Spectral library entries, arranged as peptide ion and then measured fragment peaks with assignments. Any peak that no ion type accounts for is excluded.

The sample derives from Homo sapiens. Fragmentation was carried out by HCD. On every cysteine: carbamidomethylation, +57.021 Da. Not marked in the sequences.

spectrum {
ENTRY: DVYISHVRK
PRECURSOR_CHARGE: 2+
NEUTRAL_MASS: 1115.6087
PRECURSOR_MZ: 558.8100
mz 110.072, I 0.83, ann imm. H
mz 112.088, I 0.03, ann imm. R-NH3
mz 129.102, I 0.41, ann y1-H2O
mz 130.087, I 0.24, ann y1-NH3
mz 136.076, I 1.00, ann imm. Y
mz 147.113, I 0.36, ann y1
mz 187.108, I 0.63, ann a2
mz 215.103, I 0.30, ann b2
mz 225.098, I 0.04, ann int. SH
mz 313.689, I 0.09, ann y5++
mz 370.233, I 0.10, ann y6++
mz 378.165, I 0.26, ann b3
mz 402.278, I 0.03, ann y3
mz 451.764, I 0.35, ann y7++
mz 539.342, I 0.12, ann y4
mz 549.807, I 0.04, ann p-H2O++
mz 626.375, I 0.63, ann y5
mz 739.457, I 0.35, ann y6
mz 902.520, I 0.29, ann y7
}
Conf.: almost certain, 99%

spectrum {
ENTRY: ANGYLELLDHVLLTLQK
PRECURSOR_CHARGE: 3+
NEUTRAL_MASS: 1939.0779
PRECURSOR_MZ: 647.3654
mz 101.072, I 0.18, ann imm. Q
mz 110.072, I 0.24, ann imm. H
mz 129.103, I 0.33, ann y1-H2O
mz 130.086, I 0.21, ann y1-NH3
mz 136.076, I 0.81, ann imm. Y
mz 147.113, I 0.38, ann y1
mz 158.093, I 0.16, ann a2
mz 169.061, I 0.47, ann b2-NH3
mz 172.072, I 0.14, ann int. NG
mz 186.088, I 0.69, ann b2
mz 193.098, I 0.20, ann int. GY-CO
mz 215.139, I 0.21, ann int. LT
mz 221.092, I 0.17, ann int. GY
mz 225.098, I 0.12, ann b3-H2O
mz 226.082, I 0.12, ann b3-NH3
mz 242.149, I 0.08, ann int. LQ
mz 243.109, I 0.39, ann b3
mz 243.135, I 0.40, ann int. LE
mz 257.161, I 0.25, ann y2-H2O
mz 258.144, I 0.31, ann y2-NH3
mz 275.173, I 0.28, ann y2
mz 334.175, I 0.09, ann int. GYL
mz 335.135, I 0.11, ann int. NGY
mz 356.217, I 0.14, ann int. LEL
mz 388.255, I 0.17, ann y3
mz 389.146, I 0.13, ann b4-NH3
mz 476.302, I 0.10, ann y8++
mz 489.304, I 0.28, ann y4
mz 533.815, I 0.09, ann y9++
mz 602.389, I 0.23, ann y5
mz 702.417, I 0.28, ann y12-H2O++
mz 711.423, I 0.52, ann y12++
mz 715.473, I 0.38, ann y6
mz 767.963, I 1.00, ann y13++
mz 814.542, I 0.23, ann y7
mz 849.490, I 0.13, ann y14++
mz 878.008, I 0.49, ann y15++
mz 951.597, I 0.16, ann y8
mz 1066.624, I 0.26, ann y9
mz 1179.719, I 0.18, ann y10
mz 1292.782, I 0.10, ann y11
}
Conf.: almost certain, 99%

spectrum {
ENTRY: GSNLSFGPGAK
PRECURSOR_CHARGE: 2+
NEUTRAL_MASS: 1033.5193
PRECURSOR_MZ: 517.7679
mz 117.066, I 0.04, ann a2
mz 120.081, I 0.03, ann imm. F
mz 127.051, I 0.03, ann b2-H2O
mz 129.103, I 0.07, ann y1-H2O
mz 130.087, I 0.04, ann y1-NH3
mz 145.061, I 0.06, ann b2
mz 147.113, I 0.06, ann y1
mz 155.082, I 0.03, ann int. GP
mz 184.072, I 0.03, ann int. SN-H2O
mz 200.140, I 0.12, ann y2-H2O
mz 201.123, I 0.01, ann y2-NH3
mz 202.083, I 0.04, ann int. SN
mz 212.103, I 0.02, ann int. GPG
mz 218.150, I 0.03, ann y2
mz 226.118, I 0.03, ann int. PGA
mz 228.134, I 0.04, ann int. NL
mz 231.109, I 0.03, ann a3
mz 241.093, I 0.07, ann b3-H2O
mz 258.145, I 0.06, ann y3-NH3
mz 259.104, I 0.22, ann b3
mz 275.171, I 0.03, ann y3
mz 283.140, I 0.04, ann int. GPGA
mz 344.193, I 0.10, ann a4
mz 354.214, I 0.03, ann y4-H2O
mz 372.186, I 0.03, ann b4
mz 372.226, I 0.22, ann y4
mz 429.246, I 0.40, ann y5
mz 436.734, I 0.03, ann y9-H2O++
mz 442.194, I 0.03, ann b5-NH3
mz 459.220, I 0.03, ann b5
mz 508.767, I 0.05, ann p-H2O++
mz 509.260, I 0.01, ann p-NH3++
mz 576.315, I 0.41, ann y6
mz 645.335, I 0.03, ann y7-H2O
mz 663.347, I 1.00, ann y7
mz 758.416, I 0.01, ann y8-H2O
mz 776.429, I 0.23, ann y8
mz 873.444, I 0.06, ann y9-NH3
mz 890.475, I 0.07, ann y9
}
Conf.: almost certain, 99%